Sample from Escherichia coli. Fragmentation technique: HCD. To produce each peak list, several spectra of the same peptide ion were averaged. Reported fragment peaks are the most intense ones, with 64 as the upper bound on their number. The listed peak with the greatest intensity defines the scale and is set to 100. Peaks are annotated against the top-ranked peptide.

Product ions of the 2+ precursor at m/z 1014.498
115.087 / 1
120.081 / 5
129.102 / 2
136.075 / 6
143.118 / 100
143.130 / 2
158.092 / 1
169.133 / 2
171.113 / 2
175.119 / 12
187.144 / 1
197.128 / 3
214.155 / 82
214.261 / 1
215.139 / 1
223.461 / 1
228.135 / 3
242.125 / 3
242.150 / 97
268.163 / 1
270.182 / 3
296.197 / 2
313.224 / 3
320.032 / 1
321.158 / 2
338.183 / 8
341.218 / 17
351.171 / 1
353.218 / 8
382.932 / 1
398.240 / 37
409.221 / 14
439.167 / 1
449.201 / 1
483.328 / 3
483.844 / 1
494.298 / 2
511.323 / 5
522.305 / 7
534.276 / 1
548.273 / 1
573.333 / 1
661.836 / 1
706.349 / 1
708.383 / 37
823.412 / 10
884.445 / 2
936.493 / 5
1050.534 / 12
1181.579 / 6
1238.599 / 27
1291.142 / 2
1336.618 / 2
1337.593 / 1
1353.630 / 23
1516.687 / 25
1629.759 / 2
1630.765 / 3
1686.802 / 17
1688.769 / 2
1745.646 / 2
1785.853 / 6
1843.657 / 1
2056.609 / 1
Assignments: 175.119 [y1 +R]; 338.183 [y2 +Y]; 409.221 [y3 +A]; 522.305 [y4 +L]; 708.383 [y5 +W]; 823.412 [y6 +D]; 936.493 [y7 +L]; 1050.534 [y8 +N]; 1181.579 [y9 +M]; 1238.599 [y10 +G]; 1353.630 [y11 +D]; 1516.687 [y12 +Y]; 1629.759 [y13 +L]; 1686.802 [y14 +G]; 1785.853 [y15 +V]; 158.092 [y1-NH3]; 321.158 [y2-NH3]; 1336.618 [y11-NH3]; 884.445 [y15-H2O(2+)]; 494.298 [b5-H2O]; 215.139 [a2]; 228.135 [int AVG]; 270.182 [int VGL]; 341.218 [int AVGL]; 449.201 [int GLYD]; 534.276 [int WLAY]; 136.075 [imm(Y)]; 1630.765 [y13 isotope]
Proposed sequence: [Carboxymethyl]-LAVGLYDGMNLDWLAYR
Conf.: near certain
Chemical formula: C93H138N22O27S | Calculated monoisotopic mass: 2026.9822 Da | Matched intensity: 40% | From protein: Tryptophanase (tnaA, P0A853) | Residues: 318-334 | Organism: Escherichia coli